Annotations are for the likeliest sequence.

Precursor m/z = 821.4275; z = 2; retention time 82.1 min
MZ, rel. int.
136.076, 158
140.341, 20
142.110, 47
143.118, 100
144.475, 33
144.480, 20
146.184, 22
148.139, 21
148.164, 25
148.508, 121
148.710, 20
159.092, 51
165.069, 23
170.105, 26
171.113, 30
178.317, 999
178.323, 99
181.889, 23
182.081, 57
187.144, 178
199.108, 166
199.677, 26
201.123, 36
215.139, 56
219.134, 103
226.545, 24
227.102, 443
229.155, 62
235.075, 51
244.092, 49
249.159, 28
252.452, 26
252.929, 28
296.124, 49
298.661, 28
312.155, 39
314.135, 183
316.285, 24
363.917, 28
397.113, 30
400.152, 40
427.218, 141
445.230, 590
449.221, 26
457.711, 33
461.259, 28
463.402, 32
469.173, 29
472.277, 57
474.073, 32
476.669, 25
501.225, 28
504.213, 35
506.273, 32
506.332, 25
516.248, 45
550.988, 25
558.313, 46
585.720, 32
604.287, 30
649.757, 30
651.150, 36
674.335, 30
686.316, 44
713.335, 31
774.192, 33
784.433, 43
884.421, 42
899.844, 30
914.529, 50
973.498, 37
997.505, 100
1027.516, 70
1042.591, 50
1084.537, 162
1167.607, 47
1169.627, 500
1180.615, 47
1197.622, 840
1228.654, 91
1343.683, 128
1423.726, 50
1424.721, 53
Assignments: y2 +SL (219.13), y4 +PE (445.23), y5 +L (558.31), y8 +RIS (914.53), y9 +Q (1042.59), y11 +GE (1228.65), y12 +D (1343.68), b2 +GI (171.11), b8 (884.42), b9 +I (997.51), b10 +S (1084.54), b11 +L (1197.62), b13 +PE (1423.73), y2-18 (201.12), y4-18 (427.22), a2 (143.12), a11 (1169.63), internal PES-18 (296.12), internal PES (314.14), b13 13C (1424.72)
Candidates:
- GIQDGEQRISLPESL, 99%
Elemental formula: C69H116N20O26 | Monoisotopic mass: 1640.8370 Da | Bonds covered: 10 of 14 | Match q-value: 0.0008 | Protein's organism: Homo sapiens | Neutral mass: 1640.840 Da | Order taken from the database: G1-I2, G5-E6, P12-E13, S14-L15

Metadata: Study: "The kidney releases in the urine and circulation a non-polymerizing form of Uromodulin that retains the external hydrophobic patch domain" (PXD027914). Organism of origin: Homo sapiens. Experimental condition: method: Orbitrap Fusion Lumos, chymotrypsin digest, EThcD. Digestion protease: chymotrypsin. Fragmentation: HCD.